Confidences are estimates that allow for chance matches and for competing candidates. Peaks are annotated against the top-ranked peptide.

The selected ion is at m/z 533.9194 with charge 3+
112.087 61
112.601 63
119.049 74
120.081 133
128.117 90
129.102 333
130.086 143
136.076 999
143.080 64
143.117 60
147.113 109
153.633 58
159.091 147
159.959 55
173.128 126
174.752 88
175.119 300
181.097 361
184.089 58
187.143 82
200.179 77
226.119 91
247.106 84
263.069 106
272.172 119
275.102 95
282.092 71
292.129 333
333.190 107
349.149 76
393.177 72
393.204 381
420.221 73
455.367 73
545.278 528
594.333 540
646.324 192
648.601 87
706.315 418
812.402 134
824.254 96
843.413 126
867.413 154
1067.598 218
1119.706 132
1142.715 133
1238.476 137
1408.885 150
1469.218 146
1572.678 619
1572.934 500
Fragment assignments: 175.119: y1; 545.278: y5; 646.324: y6; 292.129: b2; 843.413: y8-H2O; 275.102: b2-NH3; 349.149: int YQG; 112.087: R-NH3 immonium; 136.076: Y immonium
Proposed peptides: {"YQYQGVNTTGNQAR": "90%"}
Precursor mass error: -4.6 ppm | Intensity explained: 29% | Bond coverage: 4 of 13 | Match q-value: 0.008 | Taxon: Schistosoma mansoni | Order taken from the database: Y1-Q2, Y3-T8, G10-A13

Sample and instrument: The sample comes from Schistosoma mansoni. Recorded for this sample: material: esophageal fragment of adult worm; time: adult, 45 days after mouse infection. Enzyme used for proteolysis: trypsin. The spectra were recorded on Q Exactive HF.